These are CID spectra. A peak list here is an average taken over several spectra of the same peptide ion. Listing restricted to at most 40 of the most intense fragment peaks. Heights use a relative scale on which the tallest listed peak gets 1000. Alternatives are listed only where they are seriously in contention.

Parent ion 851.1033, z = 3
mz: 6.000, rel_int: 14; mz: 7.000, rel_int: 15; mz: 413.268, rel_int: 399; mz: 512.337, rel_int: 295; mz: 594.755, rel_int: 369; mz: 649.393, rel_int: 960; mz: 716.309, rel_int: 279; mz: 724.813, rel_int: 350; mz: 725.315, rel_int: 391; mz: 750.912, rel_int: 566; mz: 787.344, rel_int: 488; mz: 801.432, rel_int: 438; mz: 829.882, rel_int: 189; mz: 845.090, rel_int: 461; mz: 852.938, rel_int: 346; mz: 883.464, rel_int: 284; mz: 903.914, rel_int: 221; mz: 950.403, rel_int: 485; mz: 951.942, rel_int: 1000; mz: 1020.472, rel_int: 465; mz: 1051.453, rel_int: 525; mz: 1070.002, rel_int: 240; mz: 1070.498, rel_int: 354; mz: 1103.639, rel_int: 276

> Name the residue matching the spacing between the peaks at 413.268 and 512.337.
Gap: 99.069 | Match: valine (V) | Residue mass: 99.068

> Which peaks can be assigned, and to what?
716.309  y5
787.344  y6
950.403  y7
1051.453  y8
594.755  y9^2
724.813  y11^2
829.882  y13^2
951.942  y15^2
1020.472  y16^2
1070.002  y17^2
413.268  b4
512.337  b5
649.393  b6
1103.639  b10
750.912  b13^2
801.432  b14^2
845.090  prec-H2O^3
725.315  y11^2 iso1
1070.498  y17^2 iso1

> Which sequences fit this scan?
1. VSLIVHPFPLPYHTYAFYAC(cam)R - 0.99

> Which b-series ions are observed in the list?
b4, b5, b6, b10, b13 and b14.

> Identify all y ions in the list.
y5, y6, y7, y8, y9, y11, y13, y15, y16 and y17.